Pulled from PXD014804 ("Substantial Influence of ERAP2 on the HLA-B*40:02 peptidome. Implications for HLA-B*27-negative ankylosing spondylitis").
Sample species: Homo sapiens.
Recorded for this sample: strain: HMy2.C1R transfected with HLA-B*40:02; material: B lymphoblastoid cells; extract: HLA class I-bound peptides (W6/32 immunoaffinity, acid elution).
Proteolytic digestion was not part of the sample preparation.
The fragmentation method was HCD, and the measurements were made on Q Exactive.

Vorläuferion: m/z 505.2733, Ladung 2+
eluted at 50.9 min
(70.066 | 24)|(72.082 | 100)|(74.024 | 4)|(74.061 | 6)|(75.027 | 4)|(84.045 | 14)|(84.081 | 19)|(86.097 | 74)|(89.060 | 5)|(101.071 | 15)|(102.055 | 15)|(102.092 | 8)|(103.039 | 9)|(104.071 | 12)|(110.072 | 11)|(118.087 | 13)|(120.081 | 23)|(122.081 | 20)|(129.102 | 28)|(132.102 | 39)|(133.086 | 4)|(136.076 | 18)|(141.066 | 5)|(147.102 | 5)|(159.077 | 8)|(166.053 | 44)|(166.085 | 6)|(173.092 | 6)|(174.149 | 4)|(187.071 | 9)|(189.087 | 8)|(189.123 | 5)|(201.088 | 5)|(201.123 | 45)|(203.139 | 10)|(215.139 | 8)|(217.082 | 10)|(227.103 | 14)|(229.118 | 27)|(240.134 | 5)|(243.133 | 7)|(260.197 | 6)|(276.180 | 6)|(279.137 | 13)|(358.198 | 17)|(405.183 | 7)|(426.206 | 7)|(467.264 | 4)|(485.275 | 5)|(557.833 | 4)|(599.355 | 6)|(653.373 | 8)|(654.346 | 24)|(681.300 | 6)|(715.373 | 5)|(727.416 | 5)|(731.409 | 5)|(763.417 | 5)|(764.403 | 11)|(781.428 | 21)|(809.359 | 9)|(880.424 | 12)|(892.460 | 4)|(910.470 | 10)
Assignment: VEQKVFLM[Oxidation] (prob. 0.99)
Precursor error: +0.6 ppm
Source protein: Probable ATP-dependent RNA helicase DDX23 (DDX23, Q9BUQ8)
Position in protein: 639-646
Residues the ladder does not order: none
Fragment annotation:
166.05,y(1)
279.14,y(2)
426.21,y(3)
653.37,y(5)
781.43,y(6)
910.47,y(7)
229.12,b(2)
485.28,b(4)
731.41,b(6)
215.14,y(2)-CH4SO
764.40,y(6)-NH3
892.46,y(7)-H2O
467.26,b(4)-H2O
201.12,a(2)
72.08,V immonium
84.05,E-H2O immonium
84.08,K-NH3 immonium
86.10,L/I immonium
101.07,Q immonium
102.06,E immonium
120.08,F immonium